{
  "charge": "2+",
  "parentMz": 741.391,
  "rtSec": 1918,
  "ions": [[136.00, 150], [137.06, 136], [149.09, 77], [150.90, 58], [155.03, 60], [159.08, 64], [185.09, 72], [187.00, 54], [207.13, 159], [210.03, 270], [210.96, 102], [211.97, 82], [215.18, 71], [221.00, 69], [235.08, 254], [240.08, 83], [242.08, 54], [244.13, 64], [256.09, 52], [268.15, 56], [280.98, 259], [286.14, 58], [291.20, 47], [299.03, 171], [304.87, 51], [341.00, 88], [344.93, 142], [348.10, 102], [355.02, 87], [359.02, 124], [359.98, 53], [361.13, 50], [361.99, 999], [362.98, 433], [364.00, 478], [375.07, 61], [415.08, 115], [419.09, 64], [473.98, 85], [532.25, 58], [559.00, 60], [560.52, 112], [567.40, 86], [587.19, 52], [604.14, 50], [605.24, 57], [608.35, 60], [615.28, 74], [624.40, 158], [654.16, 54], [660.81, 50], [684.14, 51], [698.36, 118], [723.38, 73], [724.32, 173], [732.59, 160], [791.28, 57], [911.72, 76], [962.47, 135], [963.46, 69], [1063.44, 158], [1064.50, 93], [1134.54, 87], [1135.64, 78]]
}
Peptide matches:
1. YALATGNWGEQK(+8)K(+8): 99%
Formula: C54[13C]12H100N14[15N]4O20 | Theoretical neutral mass: 1480.7645 Da | Cleavages seen: 7 of 12 | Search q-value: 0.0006 | Organism: Saccharomyces cerevisiae | Neutral mass: 1480.767 Da | Order not shown by the fragments: Y1-A2, G6-W8, G9-Q11
Interpreted peaks: 155.03 -> y1+; 159.08 -> Imm-W; 207.13 -> a2+; 235.08 -> b2+; 291.20 -> y2+; 348.10 -> b3+; 532.25 -> y9++; 605.24 -> y5+; 624.40 -> y11++; 732.59 -> prec-H2O++; 962.47 -> y8+; 963.46 -> y8+ isotope; 1063.44 -> b10+ or y9+; 1134.54 -> y10+; 1135.64 -> y10+ isotope

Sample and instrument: Sample species: Saccharomyces cerevisiae. Sample conditions: material: chromatin fraction. Protease used: trypsin. Mass spectrometer Orbitrap Fusion, fragmentation HCD. Fragment m/z values are accurate only to about 0.5.